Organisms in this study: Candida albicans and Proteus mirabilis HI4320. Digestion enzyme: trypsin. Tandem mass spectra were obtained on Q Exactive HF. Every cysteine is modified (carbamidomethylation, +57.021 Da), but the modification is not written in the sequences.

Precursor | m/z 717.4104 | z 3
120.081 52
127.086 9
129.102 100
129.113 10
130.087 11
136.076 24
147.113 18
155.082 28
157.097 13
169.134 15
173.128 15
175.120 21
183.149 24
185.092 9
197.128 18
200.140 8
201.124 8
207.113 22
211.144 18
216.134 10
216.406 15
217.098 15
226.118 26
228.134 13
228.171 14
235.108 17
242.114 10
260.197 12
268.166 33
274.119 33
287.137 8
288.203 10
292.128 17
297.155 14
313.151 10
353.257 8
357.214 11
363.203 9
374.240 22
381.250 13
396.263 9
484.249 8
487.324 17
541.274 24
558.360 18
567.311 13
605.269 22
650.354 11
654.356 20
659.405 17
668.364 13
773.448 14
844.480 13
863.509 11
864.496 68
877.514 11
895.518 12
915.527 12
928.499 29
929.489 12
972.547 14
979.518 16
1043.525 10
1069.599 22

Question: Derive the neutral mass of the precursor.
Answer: Mass (neutral) 2149.209 Da, computed as (m/z − 1.00728) × 3.

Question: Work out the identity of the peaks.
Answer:
y1 +K	147.113
y2 +I	260.197
y3 +N	374.240
y4 +L	487.324
y5 +A	558.360
y6 +T	659.405
y7 +N	773.448
y8 +A	844.480
y9 +A	915.527
y10 +G	972.547
y11 +P	1069.599
b2 +VK	228.171
b9	895.518
y1-H2O	129.102
y1-NH3	130.087
y3-NH3	357.214
b2-NH3	211.144
b9-H2O	877.514
int. PGA	226.118
int. SPG	242.114
int. PVA	268.166
int. ANT	287.137
int. PGAA	297.155
int. SPGA	313.151
int. PVAL	381.250
int. KPVA	396.263
int. PVALGE	567.311

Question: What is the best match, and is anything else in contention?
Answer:
* VKPVALGETVSPGAANTALNIK (0.99)

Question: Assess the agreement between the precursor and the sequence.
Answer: Compared with the calculated m/z (717.4108), the error amounts to -0.6 ppm.

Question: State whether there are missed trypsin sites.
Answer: Missed sites: 0.

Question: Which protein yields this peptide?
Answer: Fimbrial subunit (PMI1065, B4EVQ0, Proteus mirabilis), residues 156 to 177.